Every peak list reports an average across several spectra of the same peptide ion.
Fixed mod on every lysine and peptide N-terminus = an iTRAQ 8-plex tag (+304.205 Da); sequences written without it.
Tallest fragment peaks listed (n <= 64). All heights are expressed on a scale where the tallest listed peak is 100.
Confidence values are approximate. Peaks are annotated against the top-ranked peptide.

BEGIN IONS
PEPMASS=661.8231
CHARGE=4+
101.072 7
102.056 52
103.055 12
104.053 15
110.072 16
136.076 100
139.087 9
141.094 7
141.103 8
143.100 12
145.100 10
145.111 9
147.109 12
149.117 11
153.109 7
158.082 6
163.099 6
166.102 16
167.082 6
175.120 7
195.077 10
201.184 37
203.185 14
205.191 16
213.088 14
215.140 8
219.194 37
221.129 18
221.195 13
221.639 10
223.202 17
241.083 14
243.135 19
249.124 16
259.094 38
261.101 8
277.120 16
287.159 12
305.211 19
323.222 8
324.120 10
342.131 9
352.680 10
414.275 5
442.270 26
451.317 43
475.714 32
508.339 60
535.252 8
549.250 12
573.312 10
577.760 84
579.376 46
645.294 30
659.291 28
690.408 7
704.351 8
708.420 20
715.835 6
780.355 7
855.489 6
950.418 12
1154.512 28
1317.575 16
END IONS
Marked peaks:
102.06	E immonium
104.05	M immonium
110.07	H immonium
136.08	Y immonium
215.14	int. LE-CO
221.13	int. TF-CO
221.64	b1^2
241.08	int. EE-H2O
243.14	int. LE
249.12	int. TF
259.09	int. EE
277.12	int. FE
287.16	b2^2
305.21	tag ion
352.68	b3^2
414.28	a1
442.27	b1
451.32	y1
475.71	b5^2
508.34	y2
549.25	b6^2
573.31	b2
577.76	b7^2
579.38	y3
659.29	b8^2
690.41	y4-H2O
704.35	b3
708.42	y4
715.84	b9^2
780.36	b10^2
855.49	y5
950.42	b5
1154.51	b7
1317.58	b8
Assignment: HMMMDFGYLEETFEAGK
Probability: 0.99
Molecular formula: C104[13C]14H178N26[15N]2O34S3 | Theoretical neutral mass: 2643.2633 Da | Matched intensity: 69% | Backbone bonds with an ion: 14 of 16 | Protein: Succinate dehydrogenase cytochrome b556 subunit (sdhC, P69054) | Species: Escherichia coli

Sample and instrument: Sample from Escherichia coli. Fragmentation mode: HCD.